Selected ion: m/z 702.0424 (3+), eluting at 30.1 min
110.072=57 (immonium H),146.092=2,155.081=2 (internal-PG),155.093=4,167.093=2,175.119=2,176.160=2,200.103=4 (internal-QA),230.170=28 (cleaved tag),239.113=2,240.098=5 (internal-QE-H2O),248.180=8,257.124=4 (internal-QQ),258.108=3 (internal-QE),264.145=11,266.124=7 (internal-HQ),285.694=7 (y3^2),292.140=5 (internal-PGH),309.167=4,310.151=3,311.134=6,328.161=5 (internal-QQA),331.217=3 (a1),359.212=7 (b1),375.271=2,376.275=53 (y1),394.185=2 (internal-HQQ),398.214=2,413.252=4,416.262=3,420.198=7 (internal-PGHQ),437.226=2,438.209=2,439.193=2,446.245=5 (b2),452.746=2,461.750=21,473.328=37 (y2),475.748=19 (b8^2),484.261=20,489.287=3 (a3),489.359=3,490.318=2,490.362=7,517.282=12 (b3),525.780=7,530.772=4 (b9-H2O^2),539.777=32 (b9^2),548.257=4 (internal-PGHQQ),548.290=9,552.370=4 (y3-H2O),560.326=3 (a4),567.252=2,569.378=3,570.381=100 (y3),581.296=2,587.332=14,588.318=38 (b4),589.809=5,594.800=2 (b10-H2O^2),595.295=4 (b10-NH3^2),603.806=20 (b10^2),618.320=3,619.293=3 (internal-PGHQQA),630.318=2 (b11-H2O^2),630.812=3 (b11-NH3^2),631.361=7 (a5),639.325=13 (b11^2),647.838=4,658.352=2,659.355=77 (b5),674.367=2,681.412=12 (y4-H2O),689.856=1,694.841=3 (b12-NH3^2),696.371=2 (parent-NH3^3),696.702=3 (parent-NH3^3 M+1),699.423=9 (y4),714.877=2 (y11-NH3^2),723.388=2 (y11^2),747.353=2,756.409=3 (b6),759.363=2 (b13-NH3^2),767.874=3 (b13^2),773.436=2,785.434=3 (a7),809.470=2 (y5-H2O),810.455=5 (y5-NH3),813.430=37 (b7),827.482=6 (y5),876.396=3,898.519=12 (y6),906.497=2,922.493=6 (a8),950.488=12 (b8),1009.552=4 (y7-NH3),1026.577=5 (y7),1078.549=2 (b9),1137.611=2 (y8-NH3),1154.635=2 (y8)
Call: (+229.16)-ESAAAPGHQQAQEPPK(+229.16) (0.99)
Monoisotopic mass: 2103.1115 Da
Cleavages seen: 15 of 15
Protein match: Perilipin (PLIN1, F6ZV00)
Position in protein: 198-213

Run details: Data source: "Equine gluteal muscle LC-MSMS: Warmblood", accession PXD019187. This sample is of Equus caballus origin. Conditions of this sample: strain: Warmblood; material: gluteus medius muscle; mixed groups: myofibrillar myopathy and control horses in one TMT10 set; extract: RIPA buffer protein extract, tryptic peptides. Proteolysis: trypsin. Note that the instrument was Q Exactive HF.